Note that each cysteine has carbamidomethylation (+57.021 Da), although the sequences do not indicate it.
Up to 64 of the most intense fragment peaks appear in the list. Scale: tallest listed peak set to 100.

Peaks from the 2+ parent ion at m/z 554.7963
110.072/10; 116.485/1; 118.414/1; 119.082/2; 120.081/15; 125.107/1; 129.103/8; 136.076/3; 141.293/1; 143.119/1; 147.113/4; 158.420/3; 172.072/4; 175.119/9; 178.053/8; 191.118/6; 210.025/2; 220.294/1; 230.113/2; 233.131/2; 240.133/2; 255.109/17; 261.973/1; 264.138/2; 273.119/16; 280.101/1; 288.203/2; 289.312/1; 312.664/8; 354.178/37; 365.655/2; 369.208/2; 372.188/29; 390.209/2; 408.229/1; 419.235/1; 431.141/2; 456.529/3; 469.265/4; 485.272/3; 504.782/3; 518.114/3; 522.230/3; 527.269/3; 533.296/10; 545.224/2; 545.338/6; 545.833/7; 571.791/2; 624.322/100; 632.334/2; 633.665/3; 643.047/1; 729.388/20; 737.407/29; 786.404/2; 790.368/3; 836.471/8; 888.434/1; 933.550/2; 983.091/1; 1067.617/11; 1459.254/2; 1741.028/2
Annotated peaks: 624.322 is y5, 354.178 is b4-H2O, 737.407 is y6, 372.188 is b4, 255.109 is b3-H2O, 273.119 is b3, 312.664 is y5++, 129.103 is y1-H2O, 836.471 is y7, 147.113 is y1, 485.272 is b5, 369.208 is y6++, 408.229 is b8++
Possible sequences: {"GSQVIKAMM[+15.9949]K": "60%", "GSQVIKAM[+15.9949]MK": "40%"}
Protein: Translation initiation factor IF-2 (infB, P0A706)
Taxon: Escherichia coli

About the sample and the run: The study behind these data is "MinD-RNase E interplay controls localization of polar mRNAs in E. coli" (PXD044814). The specimen is from Escherichia coli. Conditions of this sample: strain: chi1488 (minicell-producing); material: minicells (cell poles); extract: anti-GFP pull-down of MS2-GFP-bound RNA, on-bead tryptic digest. Peptides were produced with trypsin as the protease. The experiment used Q Exactive Plus as its mass spectrometer. Multiply charged fragments may be listed at their singly charged m/z, since the data were charge-deconvoluted.